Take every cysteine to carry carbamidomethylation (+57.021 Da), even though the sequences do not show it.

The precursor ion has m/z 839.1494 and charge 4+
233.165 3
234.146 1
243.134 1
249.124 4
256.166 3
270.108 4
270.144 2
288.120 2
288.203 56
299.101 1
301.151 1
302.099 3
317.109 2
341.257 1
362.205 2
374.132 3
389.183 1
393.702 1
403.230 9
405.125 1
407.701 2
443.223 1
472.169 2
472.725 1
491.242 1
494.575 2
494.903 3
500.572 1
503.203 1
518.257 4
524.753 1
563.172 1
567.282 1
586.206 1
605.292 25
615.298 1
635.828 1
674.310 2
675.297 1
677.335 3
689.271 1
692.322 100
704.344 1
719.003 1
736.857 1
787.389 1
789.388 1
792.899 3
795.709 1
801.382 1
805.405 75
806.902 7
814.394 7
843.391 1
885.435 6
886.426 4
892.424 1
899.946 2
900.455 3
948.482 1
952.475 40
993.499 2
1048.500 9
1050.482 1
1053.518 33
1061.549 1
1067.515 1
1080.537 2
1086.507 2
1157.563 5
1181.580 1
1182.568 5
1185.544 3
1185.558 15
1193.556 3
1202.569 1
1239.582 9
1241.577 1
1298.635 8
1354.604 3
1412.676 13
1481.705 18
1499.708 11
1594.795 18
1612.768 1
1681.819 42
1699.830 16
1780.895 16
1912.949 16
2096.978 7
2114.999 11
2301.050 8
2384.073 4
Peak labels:
m/z 692.322: y(6)
m/z 805.405: y(7)
m/z 288.203: y(2)
m/z 1681.819: b(15)-18
m/z 952.475: y(8)
m/z 1053.518: y(9)
m/z 605.292: y(5)
m/z 1481.705: b(13)-18
m/z 1594.795: b(14)-18
m/z 1699.830: b(15)
m/z 1912.949: b(17)
m/z 1780.895: b(16)-18
m/z 1185.558: b(10)
m/z 1412.676: b(12)
m/z 2114.999: b(19)
m/z 1499.708: b(13)
m/z 1239.582: y(11)
m/z 403.230: y(3)
m/z 1048.500: b(9)
m/z 1298.635: b(11)
m/z 2301.050: b(21)
m/z 2096.978: b(19)-18
m/z 814.394: b(7)
m/z 806.902: b(14)(2+)
m/z 885.435: b(8)
m/z 1157.563: a(10)
m/z 1182.568: y(10)
m/z 249.124: int TF
m/z 2384.073: b(22)-18
m/z 270.108: int GET-18
m/z 518.257: y(4)
m/z 677.335: b(6)
m/z 900.455: b(16)(2+)+i
m/z 1354.604: y(12)
m/z 374.132: int NSDG
m/z 302.099: int DGE
m/z 288.120: int GET
m/z 1086.507: b(20)(2+)
m/z 362.205: int TFI
m/z 674.310: y(6)-18
m/z 899.946: b(16)(2+)
m/z 317.109: int NSD
m/z 407.701: b(7)(2+)
m/z 567.282: b(15)(3+)
m/z 500.572: b(13)(3+)
m/z 299.101: int NSD-18
m/z 443.223: b(8)(2+)
m/z 675.297: y(6)-17
m/z 787.389: y(7)-18
m/z 301.151: int SVN
m/z 405.125: int SSDD
m/z 524.753: b(9)(2+)
m/z 801.382: b(22)(3+)
Candidate: RTYANAHAYHINSISVNSDGETFISSDDLR (confidence 99%)
Formula: C143H217N43O51 | Monoisotopic mass: 3352.5709 Da | Bond coverage: 23 of 29 | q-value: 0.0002 | Order not fixed by the main ion series: R1-A6, L29-R30

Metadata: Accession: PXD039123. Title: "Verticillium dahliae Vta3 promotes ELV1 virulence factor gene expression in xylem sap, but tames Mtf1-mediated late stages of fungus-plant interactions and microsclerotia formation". Sample origin: Verticillium dahliae JR2. Digest: trypsin. Acquired on Q Exactive HF. Where isotope peaks gave a fragment's charge, it was converted to its singly charged m/z.